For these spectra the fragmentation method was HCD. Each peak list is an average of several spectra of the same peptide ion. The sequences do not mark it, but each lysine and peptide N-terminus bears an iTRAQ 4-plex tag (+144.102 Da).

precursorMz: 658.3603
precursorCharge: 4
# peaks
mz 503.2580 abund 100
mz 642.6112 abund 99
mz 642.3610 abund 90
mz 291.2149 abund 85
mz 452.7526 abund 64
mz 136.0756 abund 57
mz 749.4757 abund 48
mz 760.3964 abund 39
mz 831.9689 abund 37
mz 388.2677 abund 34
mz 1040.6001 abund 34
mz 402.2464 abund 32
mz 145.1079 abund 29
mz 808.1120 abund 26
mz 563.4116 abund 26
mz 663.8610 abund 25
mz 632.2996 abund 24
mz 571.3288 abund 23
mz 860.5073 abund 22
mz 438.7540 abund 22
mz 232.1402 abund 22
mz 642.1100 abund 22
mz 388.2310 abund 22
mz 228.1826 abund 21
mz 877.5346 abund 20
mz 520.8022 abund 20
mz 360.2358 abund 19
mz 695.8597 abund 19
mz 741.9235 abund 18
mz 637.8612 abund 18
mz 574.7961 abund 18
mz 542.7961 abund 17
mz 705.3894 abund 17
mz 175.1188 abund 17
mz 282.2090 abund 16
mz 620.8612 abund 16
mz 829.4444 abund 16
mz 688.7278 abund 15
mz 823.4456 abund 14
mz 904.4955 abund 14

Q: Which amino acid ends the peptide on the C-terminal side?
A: Lysine, K.

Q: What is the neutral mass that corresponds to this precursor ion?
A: Computed: 2629.412 Da. Method: (m/z − 1.00728) × 4.

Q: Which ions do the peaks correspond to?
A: 136.0756: imm(Y), 145.1079: cleaved tag, 232.1402: b1, 282.2090: y2++, 291.2149: y1, 360.2358: a3, 388.2310: b3, 402.2464: internal EK, 452.7526: b6++, 503.2580: b4, 520.8022: y6++, 563.4116: y2, 571.3288: y7++, 574.7961: b8++, 620.8612: y8++, 632.2996: b5, 642.3610: parent-CH4SO++++, 642.6112: parent-CH4SO++++ isotope, 695.8597: b10++, 741.9235: y10++, 749.4757: y4, 860.5073: y5-NH3, 877.5346: y5, 904.4955: b6, 1040.6001: y6

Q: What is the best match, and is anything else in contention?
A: SGVDEKPM(ox)IEVTYQGEKK
Confidence in the match: firm, 99%

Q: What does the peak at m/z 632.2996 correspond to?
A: m/z 632.2996 is identified as b5, representing the first 5 residues (SGVDE), charge 1+.

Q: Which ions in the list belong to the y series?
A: y1, y2, y4, y5, y6, y7, y8 and y10.

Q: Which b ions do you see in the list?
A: b1, b3, b4, b5, b6, b8 and b10.